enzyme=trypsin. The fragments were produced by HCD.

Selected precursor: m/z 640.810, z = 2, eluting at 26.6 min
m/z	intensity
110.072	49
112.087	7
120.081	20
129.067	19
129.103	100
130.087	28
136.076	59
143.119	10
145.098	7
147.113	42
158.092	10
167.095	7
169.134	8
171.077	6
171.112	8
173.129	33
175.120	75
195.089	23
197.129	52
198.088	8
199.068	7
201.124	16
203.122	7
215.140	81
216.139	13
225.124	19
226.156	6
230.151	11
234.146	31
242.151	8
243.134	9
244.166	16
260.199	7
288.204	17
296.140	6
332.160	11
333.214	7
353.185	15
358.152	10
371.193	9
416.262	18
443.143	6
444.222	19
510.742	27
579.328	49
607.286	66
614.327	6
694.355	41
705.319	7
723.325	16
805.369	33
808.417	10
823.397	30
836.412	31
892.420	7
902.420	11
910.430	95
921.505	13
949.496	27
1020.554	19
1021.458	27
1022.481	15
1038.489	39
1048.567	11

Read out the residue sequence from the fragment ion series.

Precursor (2+) at m/z 640.810: neutral mass 1279.605 Da.

From the C-terminus, the y series, with water plus one proton (19.018) as its origin:
y1 175.120: +156.102 = R
y2 288.204: +113.084 = L/I
y3 416.262: +128.058 = Q
y4 579.328: +163.066 = Y
y5 694.355: +115.027 = D
y6 823.397: +129.042 = E
y7 910.430: +87.033 = S
y8 1038.489: +128.059 = Q
Last y ion to whole peptide (MH+): 242.12 = a gap that may be E + L/I, or K + N (this step gives no order)

b series, N-terminal end first, starting from the mass of a proton (1.007):
b2 243.134: +242.127 = a gap that may be E + L/I, or K + N (this step gives no order)
b3 371.193: +128.059 = Q

That gives <gap 242.127>QSEDYQLR; these steps do not settle the rest. I and L are not distinguished.

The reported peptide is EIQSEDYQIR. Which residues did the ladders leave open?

EI weighs 242.127, for the gap of 242.127.
Whole peptide: calculated 1279.604 Da, measured 1279.605.

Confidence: 99%
Ion assignments:
m/z 112.087: Imm-R-NH3
m/z 136.076: Imm-Y
m/z 158.092: y1-NH3
m/z 175.120: y1
m/z 215.140: a2
m/z 225.124: b2-H2O
m/z 242.151: int IQ
m/z 243.134: b2
m/z 288.204: y2
m/z 353.185: b3-H2O
m/z 371.193: b3
m/z 416.262: y3
m/z 510.742: y8-H2O 2+
m/z 579.328: y4
m/z 694.355: y5
m/z 823.397: y6
m/z 892.420: y7-H2O
m/z 910.430: y7
m/z 1021.458: y8-NH3
m/z 1038.489: y8